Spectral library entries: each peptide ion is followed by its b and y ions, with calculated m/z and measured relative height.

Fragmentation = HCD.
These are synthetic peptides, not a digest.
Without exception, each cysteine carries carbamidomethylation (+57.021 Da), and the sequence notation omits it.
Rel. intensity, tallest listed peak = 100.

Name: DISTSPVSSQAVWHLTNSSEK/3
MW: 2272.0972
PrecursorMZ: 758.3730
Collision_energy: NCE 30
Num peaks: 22
147.113 17 y1
229.118 41 b2
316.150 11 b3
363.187 4 y3
450.219 5 y4
665.310 21 y6
743.868 6 y13++
778.394 21 y7
787.383 38 b8
787.384 38 y14++
836.918 13 y15++
855.428 4 b16++
885.444 100 y16++
915.453 33 y8
928.961 38 y17++
979.484 19 y18++
1023.000 43 y19++
1101.532 42 y9
1200.601 23 y10
1271.638 13 y11
1486.729 7 y13
1573.760 5 y14

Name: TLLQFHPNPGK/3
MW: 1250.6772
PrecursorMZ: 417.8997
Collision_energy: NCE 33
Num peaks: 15
147.113 31 y1
204.134 14 y2
215.139 46 b2
256.645 4 y5++
301.187 82 y3
325.174 13 y6++
398.709 14 y7++
415.230 14 y4
462.738 14 y8++
512.283 100 y5
519.280 56 y9++
575.822 6 y10++
649.342 22 y6
796.410 35 y7
924.469 6 y8

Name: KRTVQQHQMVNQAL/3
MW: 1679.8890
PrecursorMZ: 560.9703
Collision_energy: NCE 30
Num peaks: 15
132.102 28 y1
203.139 20 y2
331.198 1 y3
439.751 4 b7++
445.241 3 y4
503.781 12 b8++
569.301 24 b9++
613.378 1 b5
618.835 47 b10++
675.857 77 b11++
739.886 100 b12++
741.437 2 b6
775.404 38 b13++
878.495 2 b7
1006.554 1 b8

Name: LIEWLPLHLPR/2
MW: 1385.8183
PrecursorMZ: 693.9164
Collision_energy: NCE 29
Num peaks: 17
175.119 2 y1
227.175 22 b2
272.172 13 y2
356.218 21 b3
366.729 8 y6++
385.256 5 y3
423.271 5 y7++
516.311 4 y8++
522.315 5 y4
542.297 14 b4
580.832 15 y9++
637.374 5 y10++
655.381 6 b5
732.452 100 y6
845.536 20 y7
1031.615 20 y8
1160.657 27 y9

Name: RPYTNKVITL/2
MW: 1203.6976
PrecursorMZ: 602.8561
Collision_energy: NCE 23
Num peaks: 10
132.102 4 y1
233.150 34 y2
254.161 5 b2
346.234 12 y3
430.243 21 b7++
486.785 100 b8++
537.309 62 b9++
760.410 11 b6
859.478 37 b7
972.562 37 b8

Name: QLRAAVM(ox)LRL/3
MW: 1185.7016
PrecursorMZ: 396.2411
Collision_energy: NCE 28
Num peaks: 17
132.102 7 y1
235.148 2 b4++
270.666 4 b5++
274.665 5 y4++
288.203 25 y2
324.199 6 y5++
398.251 4 b3
401.287 68 y3
469.288 4 b4
473.287 20 y8++
529.829 28 y9++
540.325 38 b5
548.323 100 y4
639.394 12 b6
647.391 13 y5
718.428 2 y6
789.465 2 y7

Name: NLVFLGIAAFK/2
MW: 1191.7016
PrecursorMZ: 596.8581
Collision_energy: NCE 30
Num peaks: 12
147.113 10 y1
228.134 55 b2
294.181 9 y2
327.203 51 b3
365.218 9 y3
433.760 3 y8++
436.255 10 y4
474.271 7 b4
606.361 40 y6
719.445 31 y7
866.513 100 y8
965.582 68 y9

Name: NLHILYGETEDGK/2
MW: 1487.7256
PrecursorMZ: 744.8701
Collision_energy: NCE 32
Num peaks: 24
147.113 6 y1
204.134 29 y2
228.134 3 b2
319.161 19 y3
365.193 100 b3
448.204 9 y4
478.277 40 b4
549.251 20 y5
591.361 20 b5
631.307 70 y11++
678.294 5 y6
687.849 4 y12++
735.316 37 y7
754.425 8 b6
811.446 2 b7
898.379 48 y8
940.489 3 b8
1011.463 84 y9
1041.536 2 b9
1124.547 46 y10
1170.579 1 b10
1261.606 15 y11
1285.606 4 b11
1342.627 1 b12

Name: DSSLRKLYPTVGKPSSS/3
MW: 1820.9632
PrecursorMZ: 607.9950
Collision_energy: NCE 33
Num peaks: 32
106.050 8 y1
193.082 9 y2
203.066 15 b2
280.114 2 y3
290.098 3 b3
331.179 2 y7++
377.167 66 y4
400.735 21 b7++
430.230 100 y9++
482.267 31 b8++
505.262 9 y5
511.761 9 y10++
530.793 11 b9++
559.283 8 b5
562.283 53 y6
581.317 7 b10++
630.851 4 b11++
632.351 2 y12++
661.352 43 y7
687.378 18 b6
710.401 1 y13++
723.409 6 b13++
762.399 34 y8
766.943 3 y14++
800.462 20 b7
810.459 4 y15++
815.452 2 b15++
858.968 1 b16++
859.452 39 y9
963.526 46 b8
1022.515 3 y10
1161.626 1 b10

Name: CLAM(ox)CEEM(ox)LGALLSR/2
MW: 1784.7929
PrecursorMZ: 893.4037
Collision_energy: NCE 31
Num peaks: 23
175.119 25 y1
262.151 68 y2
274.122 74 b2
345.159 100 b3
375.235 59 y3
488.319 47 y4
492.194 32 b4
559.356 22 y5
616.378 99 y6
647.810 13 y11++
721.328 20 y12++
729.462 46 y7
756.846 13 y13++
781.268 5 b6
876.497 27 y8
910.310 5 b7
1005.540 50 y9
1057.346 9 b8
1134.582 44 y10
1294.613 79 y11
1298.488 4 b11
1441.648 32 y12
1512.686 28 y13